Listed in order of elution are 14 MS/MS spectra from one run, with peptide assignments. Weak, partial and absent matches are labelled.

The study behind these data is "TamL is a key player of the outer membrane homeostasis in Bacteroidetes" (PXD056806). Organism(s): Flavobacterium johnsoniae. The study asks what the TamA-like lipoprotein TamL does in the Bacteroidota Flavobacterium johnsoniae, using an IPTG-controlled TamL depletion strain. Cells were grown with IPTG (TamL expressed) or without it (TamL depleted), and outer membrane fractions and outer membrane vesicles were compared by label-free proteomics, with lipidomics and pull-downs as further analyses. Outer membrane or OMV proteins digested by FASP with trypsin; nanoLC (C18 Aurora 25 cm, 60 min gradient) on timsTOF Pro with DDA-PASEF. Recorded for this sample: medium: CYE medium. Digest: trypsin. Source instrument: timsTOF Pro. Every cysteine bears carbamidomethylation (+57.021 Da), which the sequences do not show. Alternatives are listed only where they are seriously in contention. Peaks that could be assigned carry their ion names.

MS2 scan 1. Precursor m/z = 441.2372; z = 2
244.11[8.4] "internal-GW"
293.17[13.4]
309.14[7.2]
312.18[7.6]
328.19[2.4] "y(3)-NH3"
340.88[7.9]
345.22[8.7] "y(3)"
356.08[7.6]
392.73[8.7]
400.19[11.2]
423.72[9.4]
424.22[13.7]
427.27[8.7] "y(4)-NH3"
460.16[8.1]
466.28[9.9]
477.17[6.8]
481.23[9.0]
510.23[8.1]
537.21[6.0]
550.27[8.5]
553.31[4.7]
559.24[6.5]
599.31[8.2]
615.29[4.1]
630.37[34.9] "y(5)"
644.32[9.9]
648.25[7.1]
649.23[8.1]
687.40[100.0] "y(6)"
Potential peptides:
1. GHGWVGIR (confidence 0.90)
Modified residues: none
Monoisotopic mass: 880.4668 Da
Cleavages seen: 3 of 7

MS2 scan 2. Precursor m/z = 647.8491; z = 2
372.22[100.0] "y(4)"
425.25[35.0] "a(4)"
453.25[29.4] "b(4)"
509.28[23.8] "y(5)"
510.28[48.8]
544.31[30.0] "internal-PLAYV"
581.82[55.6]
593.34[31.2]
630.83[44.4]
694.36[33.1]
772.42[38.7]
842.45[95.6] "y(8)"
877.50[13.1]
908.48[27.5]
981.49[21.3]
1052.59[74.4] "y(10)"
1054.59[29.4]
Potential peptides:
1. NQPLAYVHPGAK (confidence 0.90)
Modified residues: none
Monoisotopic mass: 1293.6830 Da
Cleavages seen: 4 of 11

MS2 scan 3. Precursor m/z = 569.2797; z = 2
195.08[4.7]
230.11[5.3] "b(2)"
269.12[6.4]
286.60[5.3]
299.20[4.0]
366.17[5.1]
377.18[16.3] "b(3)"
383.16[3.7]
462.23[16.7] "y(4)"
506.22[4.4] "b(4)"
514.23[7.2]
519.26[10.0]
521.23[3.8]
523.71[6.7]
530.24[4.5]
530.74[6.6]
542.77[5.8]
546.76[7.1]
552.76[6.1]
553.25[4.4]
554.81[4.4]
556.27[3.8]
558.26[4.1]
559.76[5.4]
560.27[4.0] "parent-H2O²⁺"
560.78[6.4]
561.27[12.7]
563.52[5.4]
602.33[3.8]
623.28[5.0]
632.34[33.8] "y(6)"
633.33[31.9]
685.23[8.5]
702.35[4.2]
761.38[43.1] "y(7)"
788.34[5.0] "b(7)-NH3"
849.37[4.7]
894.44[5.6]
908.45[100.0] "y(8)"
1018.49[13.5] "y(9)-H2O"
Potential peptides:
1. TQFEGLESAR (confidence 0.90)
Modified residues: none
Monoisotopic mass: 1136.5462 Da
Cleavages seen: 4 of 9

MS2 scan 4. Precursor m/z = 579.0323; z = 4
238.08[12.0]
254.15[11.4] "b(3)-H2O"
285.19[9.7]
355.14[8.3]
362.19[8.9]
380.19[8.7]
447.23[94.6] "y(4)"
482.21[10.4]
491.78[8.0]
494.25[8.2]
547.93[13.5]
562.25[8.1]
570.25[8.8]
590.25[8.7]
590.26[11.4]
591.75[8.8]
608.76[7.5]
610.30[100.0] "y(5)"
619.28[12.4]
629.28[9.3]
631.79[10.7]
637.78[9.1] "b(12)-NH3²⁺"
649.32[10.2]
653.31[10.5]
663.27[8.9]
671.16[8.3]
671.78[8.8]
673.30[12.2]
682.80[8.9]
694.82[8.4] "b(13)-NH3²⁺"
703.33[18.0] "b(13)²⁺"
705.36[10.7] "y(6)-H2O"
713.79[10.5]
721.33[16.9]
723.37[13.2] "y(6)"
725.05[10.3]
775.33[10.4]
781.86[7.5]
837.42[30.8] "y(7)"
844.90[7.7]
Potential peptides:
1. LTGSYYHNANLGNANIYSANR (confidence 0.90)
Modified residues: none
Monoisotopic mass: 2312.0934 Da
Cleavages seen: 5 of 20

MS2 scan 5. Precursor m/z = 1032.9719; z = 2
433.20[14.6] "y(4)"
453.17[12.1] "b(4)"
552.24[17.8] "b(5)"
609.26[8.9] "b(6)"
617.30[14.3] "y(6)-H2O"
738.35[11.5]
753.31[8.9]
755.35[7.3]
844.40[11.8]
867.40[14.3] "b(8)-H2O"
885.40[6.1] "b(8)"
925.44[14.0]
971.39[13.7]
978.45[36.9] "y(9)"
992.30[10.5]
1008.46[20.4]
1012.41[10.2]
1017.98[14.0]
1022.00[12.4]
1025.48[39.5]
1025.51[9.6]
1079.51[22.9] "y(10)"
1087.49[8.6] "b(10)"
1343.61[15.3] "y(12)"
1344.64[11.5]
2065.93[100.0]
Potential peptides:
1. SSDYVGLYTTNQTTTDNGK (confidence 0.90)
Modified residues: none
Monoisotopic mass: 2063.9284 Da
Cleavages seen: 8 of 18

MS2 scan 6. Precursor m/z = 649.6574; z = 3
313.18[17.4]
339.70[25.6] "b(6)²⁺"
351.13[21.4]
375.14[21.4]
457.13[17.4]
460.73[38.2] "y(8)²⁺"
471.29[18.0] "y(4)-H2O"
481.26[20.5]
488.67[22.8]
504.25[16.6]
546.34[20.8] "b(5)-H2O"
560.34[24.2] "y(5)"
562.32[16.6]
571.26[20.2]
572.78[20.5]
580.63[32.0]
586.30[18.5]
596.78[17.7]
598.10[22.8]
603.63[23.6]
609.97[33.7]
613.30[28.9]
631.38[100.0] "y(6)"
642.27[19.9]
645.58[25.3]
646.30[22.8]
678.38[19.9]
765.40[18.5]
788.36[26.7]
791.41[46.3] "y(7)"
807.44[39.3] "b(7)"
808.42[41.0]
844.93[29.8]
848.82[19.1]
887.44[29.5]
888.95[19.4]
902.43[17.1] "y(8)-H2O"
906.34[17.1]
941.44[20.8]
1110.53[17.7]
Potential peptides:
1. VHLTLNEYGECAALTQK (confidence 0.90)
Modified residues: only the fixed ones
Monoisotopic mass: 1945.9568 Da
Cleavages seen: 6 of 16

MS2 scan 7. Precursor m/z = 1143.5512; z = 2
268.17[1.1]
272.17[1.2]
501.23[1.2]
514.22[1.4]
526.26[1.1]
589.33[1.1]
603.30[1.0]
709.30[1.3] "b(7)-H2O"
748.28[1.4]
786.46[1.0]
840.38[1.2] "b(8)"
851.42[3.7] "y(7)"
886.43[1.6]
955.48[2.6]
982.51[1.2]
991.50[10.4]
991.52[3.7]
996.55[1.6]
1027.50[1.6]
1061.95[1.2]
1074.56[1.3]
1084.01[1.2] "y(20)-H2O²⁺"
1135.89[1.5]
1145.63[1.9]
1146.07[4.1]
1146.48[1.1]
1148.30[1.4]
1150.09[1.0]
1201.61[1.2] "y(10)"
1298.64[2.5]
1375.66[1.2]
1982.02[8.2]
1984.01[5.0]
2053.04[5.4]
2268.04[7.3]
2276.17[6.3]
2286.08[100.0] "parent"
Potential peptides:
1. TYGGNSFIGTSNVHFAMVNNR (confidence 0.60)

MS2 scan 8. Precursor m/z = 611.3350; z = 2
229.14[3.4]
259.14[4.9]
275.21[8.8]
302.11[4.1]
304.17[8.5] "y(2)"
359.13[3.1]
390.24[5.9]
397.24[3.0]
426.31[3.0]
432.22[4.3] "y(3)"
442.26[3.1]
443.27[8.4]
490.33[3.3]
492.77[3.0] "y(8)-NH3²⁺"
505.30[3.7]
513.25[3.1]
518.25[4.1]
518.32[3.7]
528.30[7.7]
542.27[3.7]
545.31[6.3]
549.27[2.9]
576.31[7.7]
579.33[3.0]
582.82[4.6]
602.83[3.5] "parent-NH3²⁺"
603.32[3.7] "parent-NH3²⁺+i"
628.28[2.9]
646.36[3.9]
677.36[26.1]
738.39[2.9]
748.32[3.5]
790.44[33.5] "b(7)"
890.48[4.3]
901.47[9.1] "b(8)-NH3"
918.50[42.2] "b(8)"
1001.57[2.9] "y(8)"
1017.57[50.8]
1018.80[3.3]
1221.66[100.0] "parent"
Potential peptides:
1. YGKIKEAQER (confidence 0.75)

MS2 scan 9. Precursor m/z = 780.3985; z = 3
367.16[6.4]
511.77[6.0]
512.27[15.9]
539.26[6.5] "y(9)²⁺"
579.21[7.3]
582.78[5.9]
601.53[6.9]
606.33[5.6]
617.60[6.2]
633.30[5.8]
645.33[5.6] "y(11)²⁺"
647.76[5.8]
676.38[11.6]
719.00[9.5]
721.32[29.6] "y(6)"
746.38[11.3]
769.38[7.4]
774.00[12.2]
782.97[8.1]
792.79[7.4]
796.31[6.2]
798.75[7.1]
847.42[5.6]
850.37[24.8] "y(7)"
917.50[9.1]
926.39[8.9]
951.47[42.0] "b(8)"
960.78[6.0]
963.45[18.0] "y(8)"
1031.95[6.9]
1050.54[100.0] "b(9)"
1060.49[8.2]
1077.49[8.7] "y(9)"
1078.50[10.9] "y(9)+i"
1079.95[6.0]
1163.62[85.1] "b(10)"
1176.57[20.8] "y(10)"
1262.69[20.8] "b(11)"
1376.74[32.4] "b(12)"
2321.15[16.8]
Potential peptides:
1. RLHDVSQDVIVNIEDCGTLR (confidence 0.90)
Modified residues: only the fixed ones
Monoisotopic mass: 2338.1699 Da
Cleavages seen: 7 of 19

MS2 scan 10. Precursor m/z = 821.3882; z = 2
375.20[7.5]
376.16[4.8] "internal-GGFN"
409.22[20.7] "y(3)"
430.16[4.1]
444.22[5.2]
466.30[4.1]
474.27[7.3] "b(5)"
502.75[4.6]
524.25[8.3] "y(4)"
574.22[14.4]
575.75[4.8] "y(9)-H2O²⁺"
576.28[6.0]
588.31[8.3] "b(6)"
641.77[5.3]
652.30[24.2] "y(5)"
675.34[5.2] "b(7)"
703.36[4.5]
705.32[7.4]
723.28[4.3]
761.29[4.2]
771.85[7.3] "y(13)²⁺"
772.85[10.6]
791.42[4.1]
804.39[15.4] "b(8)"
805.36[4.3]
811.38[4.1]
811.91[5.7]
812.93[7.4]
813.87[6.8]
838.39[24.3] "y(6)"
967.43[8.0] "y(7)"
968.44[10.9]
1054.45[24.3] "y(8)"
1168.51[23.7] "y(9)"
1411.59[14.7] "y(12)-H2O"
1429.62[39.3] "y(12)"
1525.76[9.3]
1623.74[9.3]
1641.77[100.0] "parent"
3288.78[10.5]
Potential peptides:
1. VLGGFNSEWQDFSR (confidence 0.99)
Modified residues: none
Monoisotopic mass: 1640.7583 Da
Cleavages seen: 9 of 13

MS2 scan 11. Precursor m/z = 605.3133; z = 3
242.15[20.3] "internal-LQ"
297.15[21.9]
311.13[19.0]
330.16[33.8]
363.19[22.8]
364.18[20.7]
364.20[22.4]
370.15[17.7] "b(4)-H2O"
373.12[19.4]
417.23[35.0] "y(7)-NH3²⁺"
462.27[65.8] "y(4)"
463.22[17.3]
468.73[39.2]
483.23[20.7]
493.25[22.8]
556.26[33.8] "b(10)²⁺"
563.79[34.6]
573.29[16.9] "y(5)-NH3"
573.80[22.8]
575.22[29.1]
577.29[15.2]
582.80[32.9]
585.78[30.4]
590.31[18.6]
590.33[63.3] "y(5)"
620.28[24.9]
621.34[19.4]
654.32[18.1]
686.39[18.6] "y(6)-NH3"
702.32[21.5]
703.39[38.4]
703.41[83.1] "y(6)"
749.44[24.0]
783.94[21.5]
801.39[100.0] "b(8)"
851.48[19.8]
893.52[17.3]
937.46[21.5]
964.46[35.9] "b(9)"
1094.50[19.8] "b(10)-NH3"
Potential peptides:
1. GGSWKDVAYFLQVSTR (confidence 0.90)
Modified residues: none
Monoisotopic mass: 1812.9159 Da
Cleavages seen: 5 of 15

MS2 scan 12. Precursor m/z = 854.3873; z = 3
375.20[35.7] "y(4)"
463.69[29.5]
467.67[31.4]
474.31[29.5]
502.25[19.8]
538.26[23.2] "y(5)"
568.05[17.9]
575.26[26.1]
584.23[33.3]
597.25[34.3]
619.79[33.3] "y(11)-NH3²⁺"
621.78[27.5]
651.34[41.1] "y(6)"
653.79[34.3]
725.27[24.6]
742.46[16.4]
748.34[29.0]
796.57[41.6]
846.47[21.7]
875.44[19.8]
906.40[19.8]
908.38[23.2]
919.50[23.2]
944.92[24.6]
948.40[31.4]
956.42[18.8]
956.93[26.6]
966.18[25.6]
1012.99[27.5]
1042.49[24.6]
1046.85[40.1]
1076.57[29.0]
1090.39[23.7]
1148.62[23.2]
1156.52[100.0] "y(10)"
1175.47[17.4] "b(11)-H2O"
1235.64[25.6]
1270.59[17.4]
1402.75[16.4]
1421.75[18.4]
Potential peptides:
1. LGDNADM(ox)AM(ox)IELVDFNELYNGGK (confidence 0.60)

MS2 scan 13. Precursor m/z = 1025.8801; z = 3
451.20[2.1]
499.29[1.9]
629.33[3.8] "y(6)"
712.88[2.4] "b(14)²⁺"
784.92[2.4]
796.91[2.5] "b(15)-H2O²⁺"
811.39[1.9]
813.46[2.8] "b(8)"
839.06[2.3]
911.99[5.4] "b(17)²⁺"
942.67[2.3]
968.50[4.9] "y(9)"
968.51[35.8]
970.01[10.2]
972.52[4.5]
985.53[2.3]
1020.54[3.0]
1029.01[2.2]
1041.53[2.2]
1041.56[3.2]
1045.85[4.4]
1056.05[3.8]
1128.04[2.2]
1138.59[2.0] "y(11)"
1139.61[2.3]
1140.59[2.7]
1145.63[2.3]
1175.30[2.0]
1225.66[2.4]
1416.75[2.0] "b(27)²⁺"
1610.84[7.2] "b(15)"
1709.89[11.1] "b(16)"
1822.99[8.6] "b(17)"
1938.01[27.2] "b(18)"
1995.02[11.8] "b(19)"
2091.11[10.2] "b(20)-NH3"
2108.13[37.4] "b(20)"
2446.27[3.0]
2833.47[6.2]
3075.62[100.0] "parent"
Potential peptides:
1. IRGTASLNGTQDPLWVLDGLPLEGNDVPK (confidence 0.90)
Modified residues: none
Monoisotopic mass: 3074.6037 Da
Cleavages seen: 10 of 28

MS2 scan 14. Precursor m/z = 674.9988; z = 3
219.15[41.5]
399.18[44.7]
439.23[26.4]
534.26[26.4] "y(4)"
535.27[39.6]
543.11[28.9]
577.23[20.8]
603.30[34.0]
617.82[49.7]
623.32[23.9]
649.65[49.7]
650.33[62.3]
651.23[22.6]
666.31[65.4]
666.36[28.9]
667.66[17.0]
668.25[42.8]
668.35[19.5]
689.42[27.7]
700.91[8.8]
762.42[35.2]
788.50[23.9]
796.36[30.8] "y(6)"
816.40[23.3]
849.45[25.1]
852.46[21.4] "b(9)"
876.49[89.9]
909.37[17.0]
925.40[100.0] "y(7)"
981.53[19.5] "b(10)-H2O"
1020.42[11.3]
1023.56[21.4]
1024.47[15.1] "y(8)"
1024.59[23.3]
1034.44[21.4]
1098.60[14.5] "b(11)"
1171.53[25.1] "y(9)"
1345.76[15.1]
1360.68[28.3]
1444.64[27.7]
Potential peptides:
1. ALPQAVANSFVEMMQMQK (confidence 0.90)
Modified residues: none
Monoisotopic mass: 2021.9737 Da
Cleavages seen: 5 of 17